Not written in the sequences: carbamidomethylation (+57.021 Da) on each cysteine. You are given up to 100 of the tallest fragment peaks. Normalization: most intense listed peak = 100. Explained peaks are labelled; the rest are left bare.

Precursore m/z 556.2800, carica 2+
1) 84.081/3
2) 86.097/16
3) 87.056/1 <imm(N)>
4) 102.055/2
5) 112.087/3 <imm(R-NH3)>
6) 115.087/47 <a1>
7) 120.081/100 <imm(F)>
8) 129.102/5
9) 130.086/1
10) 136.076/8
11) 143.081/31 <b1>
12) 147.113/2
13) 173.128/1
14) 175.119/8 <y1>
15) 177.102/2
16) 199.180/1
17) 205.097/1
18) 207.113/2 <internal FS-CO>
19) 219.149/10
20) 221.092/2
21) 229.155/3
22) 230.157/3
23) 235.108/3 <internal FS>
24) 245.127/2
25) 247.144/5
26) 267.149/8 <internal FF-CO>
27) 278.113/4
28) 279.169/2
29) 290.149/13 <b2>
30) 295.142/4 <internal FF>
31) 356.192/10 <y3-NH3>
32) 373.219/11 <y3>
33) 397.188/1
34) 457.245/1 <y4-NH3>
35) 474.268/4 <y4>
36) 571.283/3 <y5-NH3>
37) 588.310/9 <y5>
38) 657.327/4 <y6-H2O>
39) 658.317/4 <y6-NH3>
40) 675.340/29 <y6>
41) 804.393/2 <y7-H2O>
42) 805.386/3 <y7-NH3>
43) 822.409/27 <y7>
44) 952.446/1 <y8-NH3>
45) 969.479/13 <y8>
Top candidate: (+43.01)-VFFSNTPTR
Posterior probability: 99%
Other contenders: -
Formula: C50H74N14O15
Matched intensity: 81%
Taxon: Homo sapiens
Observed mass: 1110.545 Da
Order taken from the database: P7-T8

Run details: Taxonomy: Homo sapiens. Sample conditions: material: lung tissue; clinical group: lung squamous cell carcinoma tumor; method: label-free LC-MS/MS, Q Exactive, basic reversed-phase fractionation; fraction: bRPLC fraction 01. Fragment ions were generated by HCD.